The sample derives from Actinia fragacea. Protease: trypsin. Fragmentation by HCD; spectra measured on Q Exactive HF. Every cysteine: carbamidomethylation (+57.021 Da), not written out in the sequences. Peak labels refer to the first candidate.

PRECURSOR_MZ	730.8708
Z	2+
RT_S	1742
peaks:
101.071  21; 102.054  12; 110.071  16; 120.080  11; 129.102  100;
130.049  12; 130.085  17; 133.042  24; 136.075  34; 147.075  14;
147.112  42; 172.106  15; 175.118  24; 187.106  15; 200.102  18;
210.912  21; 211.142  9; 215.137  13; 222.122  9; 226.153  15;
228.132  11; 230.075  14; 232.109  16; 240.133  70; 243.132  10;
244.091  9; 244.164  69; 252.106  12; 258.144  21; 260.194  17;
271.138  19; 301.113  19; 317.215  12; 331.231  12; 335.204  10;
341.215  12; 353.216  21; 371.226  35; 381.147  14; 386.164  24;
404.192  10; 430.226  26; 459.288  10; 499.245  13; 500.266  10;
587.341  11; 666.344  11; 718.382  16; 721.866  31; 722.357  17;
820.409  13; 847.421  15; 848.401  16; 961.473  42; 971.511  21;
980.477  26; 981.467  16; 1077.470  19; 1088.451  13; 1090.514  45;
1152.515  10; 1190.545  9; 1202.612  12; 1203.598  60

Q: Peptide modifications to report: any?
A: Negative.

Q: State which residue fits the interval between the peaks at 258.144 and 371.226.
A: Peak-to-peak difference 113.082; matches leucine or isoleucine (L/I), residue mass 113.084.

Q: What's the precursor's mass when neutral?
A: Result 1459.727 Da; calc: (m/z − 1.00728) × 2.

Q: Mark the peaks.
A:
y1	147.112
y2	260.194
y3	331.231
y4	459.288
y5	587.341
y6	718.382
y7	847.421
y8	961.473
y9	1090.514
y10	1203.598
y11(2+)	666.344
b2	258.144
b3	371.226
b4	500.266
y1-H2O	129.102
y1-NH3	130.085
b2-H2O	240.133
b3-H2O	353.216
a1	102.054
precursor-H2O(2+)	721.866
precursor-NH3(2+)	722.357
imm(Q)	101.071

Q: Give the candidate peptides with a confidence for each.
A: EKLENEMQQAIK
ID confidence: very high